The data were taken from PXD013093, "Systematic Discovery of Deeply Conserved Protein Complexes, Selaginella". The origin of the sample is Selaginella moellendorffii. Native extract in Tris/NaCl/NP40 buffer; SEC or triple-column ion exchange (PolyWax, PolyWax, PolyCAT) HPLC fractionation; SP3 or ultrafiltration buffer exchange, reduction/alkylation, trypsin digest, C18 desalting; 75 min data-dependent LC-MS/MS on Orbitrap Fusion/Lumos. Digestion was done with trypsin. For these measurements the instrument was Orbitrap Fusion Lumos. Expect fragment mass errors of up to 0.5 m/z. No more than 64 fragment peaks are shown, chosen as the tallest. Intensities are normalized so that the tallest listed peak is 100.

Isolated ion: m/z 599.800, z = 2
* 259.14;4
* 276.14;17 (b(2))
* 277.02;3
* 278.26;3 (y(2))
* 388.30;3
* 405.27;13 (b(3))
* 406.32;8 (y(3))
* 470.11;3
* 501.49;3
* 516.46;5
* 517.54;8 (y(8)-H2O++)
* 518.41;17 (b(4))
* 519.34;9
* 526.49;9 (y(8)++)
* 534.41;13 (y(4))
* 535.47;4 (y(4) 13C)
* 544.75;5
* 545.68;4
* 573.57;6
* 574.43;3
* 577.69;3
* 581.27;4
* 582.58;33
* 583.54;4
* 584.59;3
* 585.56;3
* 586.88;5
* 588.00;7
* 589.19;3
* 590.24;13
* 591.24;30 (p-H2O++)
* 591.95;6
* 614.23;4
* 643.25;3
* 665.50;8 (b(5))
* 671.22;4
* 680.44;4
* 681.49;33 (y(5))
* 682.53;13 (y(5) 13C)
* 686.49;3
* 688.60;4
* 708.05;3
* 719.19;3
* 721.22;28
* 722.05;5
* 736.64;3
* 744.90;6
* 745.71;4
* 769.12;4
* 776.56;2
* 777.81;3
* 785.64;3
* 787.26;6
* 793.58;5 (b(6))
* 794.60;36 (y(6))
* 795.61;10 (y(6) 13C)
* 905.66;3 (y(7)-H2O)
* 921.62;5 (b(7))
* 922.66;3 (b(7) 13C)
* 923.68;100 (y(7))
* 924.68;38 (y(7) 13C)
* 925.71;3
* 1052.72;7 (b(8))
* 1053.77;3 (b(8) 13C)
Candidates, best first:
- FQELFQQMK 99%
Chemical formula: C55H83N13O15S | Share of listed intensity explained: 63% | Bond coverage: 8 of 8 | Observed mass: 1197.585 Da | Residues whose order the peaks leave open: none